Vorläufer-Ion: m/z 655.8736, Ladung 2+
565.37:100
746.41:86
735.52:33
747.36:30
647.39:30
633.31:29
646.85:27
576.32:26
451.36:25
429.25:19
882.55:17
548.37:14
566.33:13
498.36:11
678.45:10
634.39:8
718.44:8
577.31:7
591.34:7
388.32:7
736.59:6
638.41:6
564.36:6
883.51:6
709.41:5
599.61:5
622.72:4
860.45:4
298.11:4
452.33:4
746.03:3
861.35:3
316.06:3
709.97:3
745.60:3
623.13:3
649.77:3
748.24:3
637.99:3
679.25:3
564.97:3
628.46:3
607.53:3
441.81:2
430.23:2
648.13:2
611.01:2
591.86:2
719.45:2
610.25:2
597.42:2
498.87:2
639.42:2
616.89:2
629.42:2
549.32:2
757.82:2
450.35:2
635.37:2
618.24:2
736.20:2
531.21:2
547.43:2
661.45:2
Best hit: [Acetyl]-SWLFGINK[TMTpro]
Chance of being right: 0.99
Modifications: acetylation on the N-terminus and a TMTpro tag on K8
Molecular formula: C57[13C]7H96N12[15N]2O15
Calculated mass: 1309.7355 Da
Precursor error: -2.2 ppm
Bond coverage: 7 of 7
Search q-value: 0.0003
Species: Homo sapiens
Precursor neutral mass: 1309.733 Da
Peak identities:
565.37:100 y2
746.41:86 b6
735.52:33 y4
747.36:30 b6 M+1
647.39:30 ?
633.31:29 b5
646.85:27 precursor-H2O²⁺
576.32:26 b4
451.36:25 y1
429.25:19 b3
882.55:17 y5
548.37:14 y2-NH3
566.33:13 y2 M+1
498.36:11 y6²⁺
678.45:10 y3
634.39:8 b5 M+1
718.44:8 ?
577.31:7 b4 M+1
591.34:7 y7²⁺
388.32:7 ?
736.59:6 ?
638.41:6 ?
564.36:6 ?
883.51:6 y5 M+1
709.41:5 ?
599.61:5 ?
622.72:4 ?
860.45:4 b7
298.11:4 b2-H2O
452.33:4 y1 M+1
746.03:3 ?
861.35:3 ?
316.06:3 b2
709.97:3 ?
745.60:3 ?
623.13:3 ?
649.77:3 ?
748.24:3 ?
637.99:3 ?
679.25:3 y3 M+1
564.97:3 ?
628.46:3 ?
607.53:3 ?
441.81:2 y5²⁺
430.23:2 b3 M+1
648.13:2 ?
611.01:2 ?
591.86:2 ?
719.45:2 ?
610.25:2 ?
597.42:2 ?
498.87:2 ?
639.42:2 ?
616.89:2 ?
629.42:2 ?
549.32:2 y2-NH3 M+1
757.82:2 ?
450.35:2 ?
635.37:2 ?
618.24:2 ?
736.20:2 ?
531.21:2 ?
547.43:2 ?
661.45:2 ?

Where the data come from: The sample was taken from Homo sapiens. The study examines changes in RNA-binding proteins in malignant pleural mesothelioma using orthogonal organic phase separation (OOPS). Interfaces (RNA-bound proteins) and inputs (total proteome) of three patient-derived mesothelioma cell lines and healthy primary control cells grown under standard conditions were TMT-multiplexed and analysed, with each deposited result covering all cell lines. Recorded for this sample: material: cultured cells; mixed conditions: mesothelioma patient-derived cell lines 7T, 8T, 13T and healthy primary control cells. The peptides result from digestion with trypsin. The measurements used Orbitrap Fusion Lumos as the mass spectrometer and CID for fragmentation. Fragment m/z values are accurate only to about 0.5.